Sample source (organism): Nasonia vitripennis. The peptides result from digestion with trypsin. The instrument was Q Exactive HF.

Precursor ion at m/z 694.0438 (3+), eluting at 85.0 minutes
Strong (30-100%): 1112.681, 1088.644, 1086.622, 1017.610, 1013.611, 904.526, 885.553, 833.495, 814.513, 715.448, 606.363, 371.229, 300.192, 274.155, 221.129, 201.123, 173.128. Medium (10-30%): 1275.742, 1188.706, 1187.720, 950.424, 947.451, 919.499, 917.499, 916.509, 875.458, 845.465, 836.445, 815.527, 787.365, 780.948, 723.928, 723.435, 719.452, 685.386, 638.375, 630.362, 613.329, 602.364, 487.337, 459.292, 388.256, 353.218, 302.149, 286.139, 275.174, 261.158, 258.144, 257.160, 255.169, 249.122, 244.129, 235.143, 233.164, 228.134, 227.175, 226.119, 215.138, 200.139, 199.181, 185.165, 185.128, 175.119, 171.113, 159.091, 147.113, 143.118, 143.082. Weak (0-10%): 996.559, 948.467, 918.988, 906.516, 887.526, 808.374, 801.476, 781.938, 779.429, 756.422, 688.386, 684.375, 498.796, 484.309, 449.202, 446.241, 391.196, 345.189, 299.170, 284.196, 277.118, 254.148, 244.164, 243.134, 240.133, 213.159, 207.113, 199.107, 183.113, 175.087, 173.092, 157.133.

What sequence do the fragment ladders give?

Charge 3+ and m/z 694.0438 put the neutral mass of the precursor at 2079.110 Da.

y-ion ladder, read starting at the C-terminus, from H2O plus a proton (19.018):
y1 175.119: +156.101 = R
y ion 487.337: +312.218 = maybe R + R
y ion 602.364: +115.027 = D
y ion 715.448: +113.084 = L/I
y ion 814.513: +99.065 = V
y ion 885.553: +71.040 = A
y ion 1013.611: +128.058 = Q
y ion 1112.681: +99.070 = V
y ion 1275.742: +163.061 = Y
From the final y ion to the full peptide (MH+): 804.37 = an unread stretch

Start at 1.007 (a proton) and follow the b series from the N-terminus:
b2 143.082: +142.075 = maybe A + A
b3 244.129: +101.047 = T
b4 391.196: +147.067 = F

Between the cleavages of b 391.196 and y 1275.742, by the precursor mass: 414.19 = an unread stretch

Putting the steps together: [142.075 Da]TF[414.19 Da]YVQAVLD[312.218 Da]R. This is not a full sequence. Any L could be I.

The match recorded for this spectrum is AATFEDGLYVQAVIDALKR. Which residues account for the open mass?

142.075 Da is AA, whose residues add up to 142.074.
414.19 Da is EDGL, whose residues add up to 414.175.
312.218 Da is ALK, whose residues add up to 312.216.
Calculated mass 2079.100 Da; observed 2079.110 Da.

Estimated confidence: 99%
Fragment ions: 143.082 = b2, 175.119 = y1, 200.139 = y3-NH3++, 226.119 = b3-H2O, 244.129 = b3, 284.196 = internal AVI, 286.139 = internal DGL, 299.170 = internal VQA, 391.196 = b4, 449.202 = internal ATFE, 487.337 = y4, 498.796 = y9-NH3++, 602.364 = y5, 638.375 = y11++, 715.448 = y6, 723.435 = y13++, 780.948 = y14++, 787.365 = b8-H2O, 814.513 = y7, 845.465 = y15++, 885.553 = y8, 918.988 = y16++, 950.424 = b9-H2O, 1013.611 = y9, 1112.681 = y10, 1275.742 = y11